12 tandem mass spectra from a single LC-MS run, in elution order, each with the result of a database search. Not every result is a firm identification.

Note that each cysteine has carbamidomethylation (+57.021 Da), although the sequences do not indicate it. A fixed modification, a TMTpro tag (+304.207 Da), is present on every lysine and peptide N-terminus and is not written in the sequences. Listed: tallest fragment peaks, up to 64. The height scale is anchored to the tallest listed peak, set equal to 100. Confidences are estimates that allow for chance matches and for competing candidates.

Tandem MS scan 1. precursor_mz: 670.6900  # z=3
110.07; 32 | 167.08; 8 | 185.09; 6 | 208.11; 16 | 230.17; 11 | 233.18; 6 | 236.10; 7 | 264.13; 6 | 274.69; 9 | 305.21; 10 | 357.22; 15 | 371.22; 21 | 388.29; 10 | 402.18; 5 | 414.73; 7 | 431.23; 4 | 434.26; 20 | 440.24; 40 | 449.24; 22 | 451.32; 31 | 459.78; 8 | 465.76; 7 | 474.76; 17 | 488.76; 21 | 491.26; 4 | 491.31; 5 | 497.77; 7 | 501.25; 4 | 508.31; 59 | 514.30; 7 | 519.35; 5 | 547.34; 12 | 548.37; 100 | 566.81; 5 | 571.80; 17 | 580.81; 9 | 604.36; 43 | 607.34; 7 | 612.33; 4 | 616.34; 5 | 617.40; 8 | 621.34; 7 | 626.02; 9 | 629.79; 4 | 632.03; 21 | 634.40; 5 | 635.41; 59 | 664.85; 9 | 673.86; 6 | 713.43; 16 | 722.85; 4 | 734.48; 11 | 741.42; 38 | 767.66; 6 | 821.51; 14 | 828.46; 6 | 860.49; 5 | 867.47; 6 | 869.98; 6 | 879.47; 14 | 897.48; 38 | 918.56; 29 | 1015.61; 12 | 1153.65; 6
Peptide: EIGHSS[+79.9663]PPSVSPK
Chance of being right: 99%
Also possible: n/a
Error: +0.1 ppm; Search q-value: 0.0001; Measured neutral mass: 2009.048 Da
Fragment ions: y1 (451.32) | y2 (548.37) | y2^2+ (274.69) | y3 (635.41) | y4 (734.48) | y5 (821.51) | y6 (918.56) | y6^2+ (459.78) | y7 (1015.61) | y7^2+ (508.31) | b1 (434.26) | b2 (547.34) | b3 (604.36) | b4 (741.42) | b4^2+ (371.22) | b5 (828.46) | b5^2+ (414.73) | y3-H2O (617.40) | b6-H3PO4 (897.48) | b6-H3PO4^2+ (449.24) | b7-H3PO4^2+ (497.77) | b9-H2O^2+ (629.79) | b11-H2O^2+ (722.85) | a2 (519.35) | a4 (713.43) | int. PS-H2O (167.08) | int. PS (185.09) | Imm-H (110.07) | whole tag (305.21)

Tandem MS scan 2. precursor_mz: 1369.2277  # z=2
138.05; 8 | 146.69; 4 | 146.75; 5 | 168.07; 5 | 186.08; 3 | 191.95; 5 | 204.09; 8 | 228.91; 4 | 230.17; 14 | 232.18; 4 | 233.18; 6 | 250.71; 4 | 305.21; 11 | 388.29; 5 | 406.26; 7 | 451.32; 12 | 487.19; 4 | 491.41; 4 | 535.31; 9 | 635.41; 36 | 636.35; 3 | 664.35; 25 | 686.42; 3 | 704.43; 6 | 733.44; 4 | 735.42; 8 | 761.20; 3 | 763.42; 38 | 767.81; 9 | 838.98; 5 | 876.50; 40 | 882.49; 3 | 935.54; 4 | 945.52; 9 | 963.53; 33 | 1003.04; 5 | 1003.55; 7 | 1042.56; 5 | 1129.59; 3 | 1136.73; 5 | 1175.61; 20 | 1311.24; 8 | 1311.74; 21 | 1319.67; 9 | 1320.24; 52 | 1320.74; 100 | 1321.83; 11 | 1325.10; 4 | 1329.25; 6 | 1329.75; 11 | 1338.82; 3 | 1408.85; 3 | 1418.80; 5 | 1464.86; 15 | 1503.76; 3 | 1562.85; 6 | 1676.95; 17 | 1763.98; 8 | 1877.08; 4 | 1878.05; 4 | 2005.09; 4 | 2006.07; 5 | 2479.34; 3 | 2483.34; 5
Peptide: TEEVLSPDGSPSKS[+79.9663]PSK
Chance of being right: 99%
Also possible: n/a
Error: +0.1 ppm; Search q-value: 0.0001; Measured neutral mass: 2736.441 Da
Fragment ions: y1 (451.32) | y3 (635.41) | y7 (1418.80) | y9 (1562.85) | b1 (406.26) | b2 (535.31) | b3 (664.35) | b4 (763.42) | b5 (876.50) | b6 (963.53) | b8 (1175.61) | b10 (1319.67) | b12 (1503.76) | y4-H3PO4 (704.43) | y5-H3PO4 (1136.73) | y9-H3PO4 (1464.86) | y11-H3PO4 (1676.95) | y11-H3PO4^2+ (838.98) | y12-H3PO4 (1763.98) | y12-H3PO4^2+ (882.49) | y13-H3PO4 (1877.08) | b6-H2O (945.52) | b14-H3PO4 (2005.09) | b14-H3PO4^2+ (1003.04) | a3 (636.35) | a4 (735.42) | a6 (935.54) | parent-H3PO4^2+ (1320.24) | whole tag (305.21) | b14-H3PO4^2+ iso1 (1003.55) | parent-H3PO4^2+ iso1 (1320.74)

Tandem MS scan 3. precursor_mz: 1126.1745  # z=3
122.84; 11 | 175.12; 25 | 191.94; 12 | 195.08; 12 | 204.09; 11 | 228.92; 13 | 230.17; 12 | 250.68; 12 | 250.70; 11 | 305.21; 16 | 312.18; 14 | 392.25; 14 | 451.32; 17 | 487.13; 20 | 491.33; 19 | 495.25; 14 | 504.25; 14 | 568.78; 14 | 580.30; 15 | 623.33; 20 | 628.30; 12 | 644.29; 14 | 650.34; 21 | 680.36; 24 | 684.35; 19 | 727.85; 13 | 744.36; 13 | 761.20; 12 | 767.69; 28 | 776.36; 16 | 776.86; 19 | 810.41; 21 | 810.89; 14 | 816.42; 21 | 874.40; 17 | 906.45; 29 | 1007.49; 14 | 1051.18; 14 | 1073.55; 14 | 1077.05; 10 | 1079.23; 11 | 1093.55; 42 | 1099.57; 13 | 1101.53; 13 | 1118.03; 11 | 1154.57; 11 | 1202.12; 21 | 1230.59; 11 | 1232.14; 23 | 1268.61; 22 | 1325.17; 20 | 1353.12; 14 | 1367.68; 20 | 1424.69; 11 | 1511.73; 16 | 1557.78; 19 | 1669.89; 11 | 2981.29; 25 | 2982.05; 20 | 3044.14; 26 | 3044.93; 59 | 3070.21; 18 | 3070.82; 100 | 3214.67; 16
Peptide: SGSSGPETFNVGSM[+15.9949]PS[+79.9663]PQQQVM[+15.9949]VGQMHR
Chance of being right: 50%
Also possible: SGSSGPETFNVGSM[+15.9949]PS[+79.9663]PQQQVMVGQM[+15.9949]HR - 45%
Same sequence; the site is what is uncertain.
Measured neutral mass: 3375.502 Da
Fragment ions for the leading candidate: y1 (175.12) | y2 (312.18) | y5 (628.30) | y7 (874.40) | y9 (1101.53) | y12^2+ (727.85) | b1 (392.25) | b4 (623.33) | b5 (680.36) | b7 (906.45) | b8 (1007.49) | b9 (1154.57) | b10 (1268.61) | b11 (1367.68) | b12 (1424.69) | b13 (1511.73) | y7-CH4SO (810.41) | y14-H3PO4^2+ (810.89) | whole tag (305.21)

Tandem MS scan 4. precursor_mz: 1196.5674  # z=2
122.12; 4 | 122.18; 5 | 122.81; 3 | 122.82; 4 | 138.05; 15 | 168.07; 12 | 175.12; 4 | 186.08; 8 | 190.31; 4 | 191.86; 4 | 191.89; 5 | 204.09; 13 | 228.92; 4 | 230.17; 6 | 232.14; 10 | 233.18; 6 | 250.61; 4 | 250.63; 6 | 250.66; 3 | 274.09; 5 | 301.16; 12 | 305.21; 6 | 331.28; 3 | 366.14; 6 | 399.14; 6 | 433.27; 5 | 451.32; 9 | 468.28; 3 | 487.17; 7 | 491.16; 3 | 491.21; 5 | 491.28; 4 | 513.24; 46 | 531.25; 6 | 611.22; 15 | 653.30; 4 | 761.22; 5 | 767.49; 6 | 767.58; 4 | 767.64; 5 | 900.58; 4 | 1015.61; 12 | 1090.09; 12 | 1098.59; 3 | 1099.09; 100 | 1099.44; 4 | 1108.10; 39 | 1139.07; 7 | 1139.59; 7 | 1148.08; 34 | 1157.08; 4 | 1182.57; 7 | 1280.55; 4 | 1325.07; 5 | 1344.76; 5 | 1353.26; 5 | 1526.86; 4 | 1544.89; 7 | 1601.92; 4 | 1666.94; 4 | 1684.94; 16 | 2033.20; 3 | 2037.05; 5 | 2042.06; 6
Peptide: YKNSLETVGT[+79.9663]PDS[+79.9663]GR
Chance of being right: 55%
Also possible: YKNS[+79.9663]LETVGTPDS[+79.9663]GR - 20%; YKNSLET[+79.9663]VGTPDS[+79.9663]GR - 15%
Same sequence; the site is what is uncertain.
Measured neutral mass: 2391.120 Da
Fragment ions for the leading candidate: y1 (175.12) | y2 (232.14) | y3 (399.14) | y5 (611.22) | b1 (468.28) | b2 (900.58) | y3-H3PO4 (301.16) | y5-H3PO4 (513.24) | y12-H3PO4 (1280.55) | b8-NH3 (1526.86) | whole tag (305.21)

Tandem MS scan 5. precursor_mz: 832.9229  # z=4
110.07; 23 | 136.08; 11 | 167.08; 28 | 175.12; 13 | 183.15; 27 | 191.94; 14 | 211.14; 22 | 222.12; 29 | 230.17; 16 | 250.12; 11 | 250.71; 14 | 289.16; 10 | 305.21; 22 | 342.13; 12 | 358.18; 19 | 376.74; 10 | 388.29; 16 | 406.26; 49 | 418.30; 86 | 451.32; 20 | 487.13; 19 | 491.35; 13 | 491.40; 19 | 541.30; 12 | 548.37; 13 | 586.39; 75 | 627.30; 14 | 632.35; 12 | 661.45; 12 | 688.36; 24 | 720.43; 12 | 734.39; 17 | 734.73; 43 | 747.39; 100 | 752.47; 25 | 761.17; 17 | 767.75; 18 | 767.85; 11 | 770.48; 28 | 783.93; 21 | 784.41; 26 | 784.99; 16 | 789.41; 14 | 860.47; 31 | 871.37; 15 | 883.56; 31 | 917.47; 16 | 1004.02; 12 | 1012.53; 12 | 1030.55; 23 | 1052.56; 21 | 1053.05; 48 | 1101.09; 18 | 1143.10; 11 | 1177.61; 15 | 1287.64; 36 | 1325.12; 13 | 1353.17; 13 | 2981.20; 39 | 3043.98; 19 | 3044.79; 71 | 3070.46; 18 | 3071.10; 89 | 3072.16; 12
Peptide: TPEDIST[+79.9663]PPEGTKPCLQTPVTSER
Chance of being right: 70%
Also possible: TPEDIS[+79.9663]TPPEGTKPCLQTPVTSER - 25%
Same sequence; the site is what is uncertain.
Measured neutral mass: 3327.662 Da
Fragment ions for the leading candidate: y1 (175.12) | y6 (688.36) | y7 (789.41) | y8 (917.47) | y9 (1030.55) | y11 (1287.64) | y15^2+ (1004.02) | y16^2+ (1052.56) | y17^2+ (1101.09) | y17^3+ (734.39) | b1 (406.26) | b3 (632.35) | b4 (747.39) | b5 (860.47) | int. PED (342.13) | whole tag (305.21) | y17^3+ iso1 (734.73) | y16^2+ iso1 (1053.05)

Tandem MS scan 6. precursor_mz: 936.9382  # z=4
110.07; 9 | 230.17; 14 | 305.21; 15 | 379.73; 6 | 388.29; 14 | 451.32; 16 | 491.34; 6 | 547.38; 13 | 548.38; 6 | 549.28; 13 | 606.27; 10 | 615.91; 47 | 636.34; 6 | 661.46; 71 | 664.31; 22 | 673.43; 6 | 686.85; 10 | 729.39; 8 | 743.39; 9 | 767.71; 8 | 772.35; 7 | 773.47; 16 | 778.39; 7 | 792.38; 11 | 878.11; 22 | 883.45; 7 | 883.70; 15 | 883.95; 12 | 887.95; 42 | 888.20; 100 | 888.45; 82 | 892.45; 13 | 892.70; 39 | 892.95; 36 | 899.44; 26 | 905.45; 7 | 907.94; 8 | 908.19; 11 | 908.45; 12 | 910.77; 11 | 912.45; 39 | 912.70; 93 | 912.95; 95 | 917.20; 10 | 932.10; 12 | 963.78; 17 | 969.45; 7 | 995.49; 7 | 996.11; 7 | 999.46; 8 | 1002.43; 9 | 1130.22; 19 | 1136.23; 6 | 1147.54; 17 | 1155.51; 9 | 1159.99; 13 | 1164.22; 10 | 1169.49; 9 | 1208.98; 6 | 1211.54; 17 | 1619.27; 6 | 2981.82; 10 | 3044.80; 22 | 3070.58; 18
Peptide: EDDGTFGEYRS[+79.9663]FES[+79.9663]DAEDHKPLK
Chance of being right: 85%
Also possible: EDDGTFGEY[+79.9663]RS[+79.9663]FESDAEDHKPLK - 5%; EDDGTFGEY[+79.9663]RSFES[+79.9663]DAEDHKPLK - 5%
Same sequence; the site is what is uncertain.
Error: +0.6 ppm; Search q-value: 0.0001; Measured neutral mass: 3743.724 Da
Fragment ions for the leading candidate: y1 (451.32) | y3 (661.46) | y4^2+ (547.38) | y5^2+ (615.91) | y6^2+ (673.43) | y8^2+ (773.47) | b2 (549.28) | b3 (664.31) | b6 (969.45) | b8 (1155.51) | b11-H3PO4^2+ (772.35) | b18-H3PO4^2+ (1208.98) | parent-H3PO4^4+ (912.45) | Imm-H (110.07) | whole tag (305.21) | parent-H3PO4^4+ iso1 (912.70) | parent-H3PO4^4+ iso2 (912.95)

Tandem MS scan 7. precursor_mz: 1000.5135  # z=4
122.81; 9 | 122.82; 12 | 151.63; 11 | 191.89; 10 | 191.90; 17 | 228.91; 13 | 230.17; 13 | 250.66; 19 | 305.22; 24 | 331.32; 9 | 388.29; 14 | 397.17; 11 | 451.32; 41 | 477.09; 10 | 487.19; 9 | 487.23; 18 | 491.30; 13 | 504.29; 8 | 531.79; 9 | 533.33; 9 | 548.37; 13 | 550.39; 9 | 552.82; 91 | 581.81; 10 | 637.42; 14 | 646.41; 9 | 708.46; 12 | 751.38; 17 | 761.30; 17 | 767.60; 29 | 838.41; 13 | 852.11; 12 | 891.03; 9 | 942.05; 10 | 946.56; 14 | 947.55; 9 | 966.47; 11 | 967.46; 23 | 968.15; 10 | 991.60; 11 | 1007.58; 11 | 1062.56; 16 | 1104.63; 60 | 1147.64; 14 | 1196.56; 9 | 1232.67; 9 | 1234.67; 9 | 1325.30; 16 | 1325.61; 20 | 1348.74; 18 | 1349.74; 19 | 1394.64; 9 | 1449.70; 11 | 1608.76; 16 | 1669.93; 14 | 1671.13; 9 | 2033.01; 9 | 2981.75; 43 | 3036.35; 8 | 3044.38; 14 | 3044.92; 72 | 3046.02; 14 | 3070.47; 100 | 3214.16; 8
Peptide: TQSESETQESLT[+79.9663]PSEVTKPFPPSDASVK
Chance of being right: 30%
Also possible: TQSESET[+79.9663]QESLTPSEVTKPFPPSDASVK - 25%; TQSESETQES[+79.9663]LTPSEVTKPFPPSDASVK - 20%; TQS[+79.9663]ESETQESLTPSEVTKPFPPSDASVK - 5%
Same sequence; the site is what is uncertain.
Measured neutral mass: 3998.025 Da
Fragment ions for the leading candidate: y1 (451.32) | y2 (550.39) | y3 (637.42) | y4 (708.46) | y7 (1007.58) | y7^2+ (504.29) | y8 (1104.63) | y8^2+ (552.82) | y10 (1348.74) | y11^2+ (891.03) | y16^2+ (1147.64) | b6 (966.47) | y9-NH3 (1234.67) | int. PPSD (397.17) | int. PSEVTK (946.56) | whole tag (305.22) | y10 iso1 (1349.74)

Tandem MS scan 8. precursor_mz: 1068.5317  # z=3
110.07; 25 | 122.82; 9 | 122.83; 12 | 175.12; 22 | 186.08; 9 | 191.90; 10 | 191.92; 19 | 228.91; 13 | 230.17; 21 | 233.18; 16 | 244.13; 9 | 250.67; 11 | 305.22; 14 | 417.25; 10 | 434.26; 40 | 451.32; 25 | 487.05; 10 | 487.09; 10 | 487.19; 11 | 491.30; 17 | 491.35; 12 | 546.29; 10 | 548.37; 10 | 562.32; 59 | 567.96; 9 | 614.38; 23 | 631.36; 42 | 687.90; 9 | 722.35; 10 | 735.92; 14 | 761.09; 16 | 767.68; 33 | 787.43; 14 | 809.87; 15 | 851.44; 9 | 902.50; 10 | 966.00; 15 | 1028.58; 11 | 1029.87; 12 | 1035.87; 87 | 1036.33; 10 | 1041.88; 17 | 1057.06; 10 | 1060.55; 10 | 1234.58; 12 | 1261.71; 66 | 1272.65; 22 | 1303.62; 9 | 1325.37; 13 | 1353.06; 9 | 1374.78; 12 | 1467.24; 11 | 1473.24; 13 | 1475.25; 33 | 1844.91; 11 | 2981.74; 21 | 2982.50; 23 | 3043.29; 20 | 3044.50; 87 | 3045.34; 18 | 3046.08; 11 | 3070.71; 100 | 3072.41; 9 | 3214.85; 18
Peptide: EQPQSSSGES[+79.9663]WELLPGKEELER
Chance of being right: 40%
Also possible: EQPQS[+79.9663]SSGESWELLPGKEELER - 25%; EQPQSS[+79.9663]SGESWELLPGKEELER - 15%; EQPQSSS[+79.9663]GESWELLPGKEELER - 10%
Same sequence; the site is what is uncertain.
Measured neutral mass: 3202.573 Da
Fragment ions for the leading candidate: y1 (175.12) | y3 (417.25) | y4 (546.29) | y8 (1261.71) | y8^2+ (631.36) | y9 (1374.78) | y9^2+ (687.90) | b1 (434.26) | b2 (562.32) | b4 (787.43) | b9 (1234.58) | y10-NH3^2+ (735.92) | y20-H3PO4^2+ (1272.65) | b10-H3PO4 (1303.62) | b14-H3PO4 (1844.91) | parent-H3PO4^3+ (1035.87) | whole tag (305.22)

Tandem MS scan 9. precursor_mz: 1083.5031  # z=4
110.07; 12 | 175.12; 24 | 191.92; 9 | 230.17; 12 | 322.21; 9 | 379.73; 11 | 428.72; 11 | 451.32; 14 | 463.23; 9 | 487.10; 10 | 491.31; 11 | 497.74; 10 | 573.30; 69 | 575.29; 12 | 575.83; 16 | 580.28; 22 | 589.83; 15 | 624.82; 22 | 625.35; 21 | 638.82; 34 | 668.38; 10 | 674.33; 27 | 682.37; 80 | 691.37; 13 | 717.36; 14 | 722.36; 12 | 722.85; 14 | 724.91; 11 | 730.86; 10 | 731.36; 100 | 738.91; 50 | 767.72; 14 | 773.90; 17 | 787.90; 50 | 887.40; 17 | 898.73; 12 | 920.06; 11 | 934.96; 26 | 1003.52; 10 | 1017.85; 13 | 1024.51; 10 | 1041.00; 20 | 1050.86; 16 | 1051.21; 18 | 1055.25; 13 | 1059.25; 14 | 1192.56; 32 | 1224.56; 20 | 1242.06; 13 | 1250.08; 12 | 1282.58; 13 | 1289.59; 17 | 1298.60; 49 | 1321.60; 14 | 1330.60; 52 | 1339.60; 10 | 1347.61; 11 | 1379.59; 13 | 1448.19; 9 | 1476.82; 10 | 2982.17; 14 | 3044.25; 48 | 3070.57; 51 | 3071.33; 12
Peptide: RLS[+79.9663]DSSFVANLPNGYM[+15.9949]PDLQRPESSSSSPAS[+79.9663]PATER
Chance of being right: 75%
Also possible: RLS[+79.9663]DSSFVANLPNGYM[+15.9949]PDLQRPESSSSS[+79.9663]PASPATER - 5%
Same sequence; the site is what is uncertain.
Measured neutral mass: 4329.983 Da
Fragment ions for the leading candidate: y1 (175.12) | y5 (573.30) | b4^2+ (428.72) | b8^2+ (638.82) | b9^2+ (674.33) | b10^2+ (731.36) | b11^2+ (787.90) | y18-H3PO4^2+ (934.96) | y20-H3PO4^2+ (1041.00) | y23-H3PO4^2+ (1224.56) | b3-H3PO4^2+ (322.21) | b4-H3PO4^2+ (379.73) | b5-H2O^2+ (463.23) | b7-H2O^2+ (580.28) | b8-H3PO4^2+ (589.83) | b9-H3PO4^2+ (625.35) | b10-H3PO4^2+ (682.37) | b10-H2O^2+ (722.36) | b11-H3PO4 (1476.82) | b11-H3PO4^2+ (738.91) | b10-H2O^2+ iso1 (722.85)

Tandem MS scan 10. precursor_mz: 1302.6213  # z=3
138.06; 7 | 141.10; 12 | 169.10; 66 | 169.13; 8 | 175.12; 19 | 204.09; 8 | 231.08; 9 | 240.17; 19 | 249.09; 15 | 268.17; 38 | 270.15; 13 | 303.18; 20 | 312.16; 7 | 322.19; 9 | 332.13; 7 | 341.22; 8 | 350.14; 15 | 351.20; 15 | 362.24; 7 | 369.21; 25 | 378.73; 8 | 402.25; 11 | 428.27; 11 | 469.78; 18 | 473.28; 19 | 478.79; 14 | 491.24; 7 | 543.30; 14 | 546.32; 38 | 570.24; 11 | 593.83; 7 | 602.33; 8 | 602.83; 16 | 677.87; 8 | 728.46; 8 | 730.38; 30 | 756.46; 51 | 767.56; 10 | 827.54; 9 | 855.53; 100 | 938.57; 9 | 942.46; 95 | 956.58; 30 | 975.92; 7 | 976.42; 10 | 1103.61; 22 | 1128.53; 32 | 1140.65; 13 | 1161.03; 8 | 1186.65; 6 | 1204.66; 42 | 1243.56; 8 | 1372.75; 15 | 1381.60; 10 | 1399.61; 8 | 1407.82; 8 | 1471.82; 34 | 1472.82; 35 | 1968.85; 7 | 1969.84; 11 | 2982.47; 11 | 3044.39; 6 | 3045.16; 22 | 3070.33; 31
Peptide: GPSPLVTM[+15.9949]TPAVPAVTPVDEESS[+79.9663]DGEPDQEAVQR
Chance of being right: 50%
Also possible: GPSPLVTM[+15.9949]TPAVPAVTPVDEES[+79.9663]SDGEPDQEAVQR - 35%; GPSPLVTM[+15.9949]TPAVPAVT[+79.9663]PVDEESSDGEPDQEAVQR - 10%
Same sequence; the site is what is uncertain.
Measured neutral mass: 3904.842 Da
Fragment ions for the leading candidate: y1 (175.12) | y2 (303.18) | y3 (402.25) | y4 (473.28) | y5 (602.33) | y6 (730.38) | y8 (942.46) | y10 (1128.53) | y11 (1243.56) | b1 (362.24) | b3 (546.32) | b5 (756.46) | b6 (855.53) | b7 (956.58) | b8 (1103.61) | b9 (1204.66) | b11 (1372.75) | b12 (1471.82) | y13-H3PO4 (1399.61) | y18-H3PO4 (1968.85) | b7-H2O (938.57) | b9-H2O (1186.65) | b12-CH4SO (1407.82) | a5 (728.46) | a6 (827.54) | int. PA-CO (141.10) | int. PA (169.10) | int. TM[+15.9949]-H2O (231.08) | int. TM[+15.9949] (249.09) | int. PAV (268.17) | int. TPA (270.15) | int. PVD (312.16) | int. TM[+15.9949]T-H2O (332.13) | int. TM[+15.9949]T (350.14) | int. TPAV (369.21) | int. PVDEE (570.24) | b12 iso1 (1472.82) | y18-H3PO4 iso1 (1969.84)

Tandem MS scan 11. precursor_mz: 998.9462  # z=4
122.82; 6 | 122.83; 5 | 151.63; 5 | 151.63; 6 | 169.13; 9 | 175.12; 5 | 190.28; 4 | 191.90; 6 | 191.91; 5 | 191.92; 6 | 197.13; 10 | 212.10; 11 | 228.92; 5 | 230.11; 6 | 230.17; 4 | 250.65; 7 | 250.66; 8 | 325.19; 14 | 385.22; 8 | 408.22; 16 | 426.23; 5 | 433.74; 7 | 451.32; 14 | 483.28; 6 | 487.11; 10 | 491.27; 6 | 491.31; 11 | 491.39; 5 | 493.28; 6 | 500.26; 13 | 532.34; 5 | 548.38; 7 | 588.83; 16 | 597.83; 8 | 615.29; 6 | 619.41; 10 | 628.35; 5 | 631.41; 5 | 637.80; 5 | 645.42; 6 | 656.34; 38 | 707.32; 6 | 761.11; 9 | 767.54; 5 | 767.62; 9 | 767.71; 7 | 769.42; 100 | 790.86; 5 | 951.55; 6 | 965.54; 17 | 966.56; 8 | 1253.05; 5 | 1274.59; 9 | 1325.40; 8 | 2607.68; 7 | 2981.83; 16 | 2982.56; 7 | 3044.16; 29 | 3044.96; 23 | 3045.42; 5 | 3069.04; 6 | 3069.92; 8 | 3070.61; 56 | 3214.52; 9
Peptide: MGYLPVQTVLEGDNM[+15.9949]ETPASS[+79.9663]PQLS[+79.9663]HDDTHSR
Chance of being right: 55%
Also possible: MGYLPVQT[+79.9663]VLEGDNM[+15.9949]ETPASSPQLS[+79.9663]HDDTHSR - 15%; MGYLPVQTVLEGDNM[+15.9949]ET[+79.9663]PASSPQLS[+79.9663]HDDTHSR - 10%; MGYLPVQTVLEGDNM[+15.9949]ETPAS[+79.9663]SPQLS[+79.9663]HDDTHSR - 5%
Same sequence; the site is what is uncertain.
Measured neutral mass: 3991.756 Da
Fragment ions for the leading candidate: y1 (175.12) | y4 (500.26) | y5 (615.29) | b2 (493.28) | b3 (656.34) | b4 (769.42) | b6 (965.54) | y11-H3PO4 (1274.59) | y11-H3PO4^2+ (637.80) | a3 (628.35) | int. PVQ (325.19) | int. PVQT (426.23)

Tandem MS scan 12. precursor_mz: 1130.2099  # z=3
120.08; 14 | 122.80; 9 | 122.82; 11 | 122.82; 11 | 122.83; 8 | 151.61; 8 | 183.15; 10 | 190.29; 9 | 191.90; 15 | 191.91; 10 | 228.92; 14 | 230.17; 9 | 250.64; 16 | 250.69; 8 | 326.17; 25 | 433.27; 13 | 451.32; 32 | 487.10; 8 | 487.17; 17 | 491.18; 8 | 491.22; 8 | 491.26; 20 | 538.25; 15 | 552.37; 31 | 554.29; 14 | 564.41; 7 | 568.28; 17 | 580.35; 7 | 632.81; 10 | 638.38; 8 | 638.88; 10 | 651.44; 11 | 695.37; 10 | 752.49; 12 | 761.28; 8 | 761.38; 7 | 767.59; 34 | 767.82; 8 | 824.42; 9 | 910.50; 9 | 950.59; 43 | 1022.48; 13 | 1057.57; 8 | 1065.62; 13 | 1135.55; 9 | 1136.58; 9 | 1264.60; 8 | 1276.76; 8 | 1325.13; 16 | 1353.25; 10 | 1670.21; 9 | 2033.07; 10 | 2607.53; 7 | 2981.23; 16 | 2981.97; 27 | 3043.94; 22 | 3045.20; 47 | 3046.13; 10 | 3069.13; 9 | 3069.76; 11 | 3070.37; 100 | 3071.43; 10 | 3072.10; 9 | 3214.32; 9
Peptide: QFDEES[+79.9663]LESFSSMPDPIDPTTVTK
Chance of being right: 99%
Also possible: n/a
Error: +3.3 ppm; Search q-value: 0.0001; Measured neutral mass: 3387.608 Da
Fragment ions: y1 (451.32) | y2 (552.37) | y3 (651.44) | y4 (752.49) | y6 (950.59) | y7 (1065.62) | y9^2+ (638.38) | b1 (433.27) | b2 (580.35) | b3 (695.37) | b4 (824.42) | b6-H3PO4 (1022.48) | b7-H3PO4 (1135.55) | b8-H3PO4 (1264.60) | int. DPI (326.17) | int. PDPID (538.25) | Imm-F (120.08)

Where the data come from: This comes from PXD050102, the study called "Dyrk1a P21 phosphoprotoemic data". Sample origin: Mus musculus. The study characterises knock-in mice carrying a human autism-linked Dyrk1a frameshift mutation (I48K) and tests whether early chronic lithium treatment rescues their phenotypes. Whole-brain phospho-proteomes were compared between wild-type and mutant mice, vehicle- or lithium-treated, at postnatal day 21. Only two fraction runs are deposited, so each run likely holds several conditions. For digestion, trypsin was used. Fragmentation was carried out by HCD, with Orbitrap Fusion as the instrument.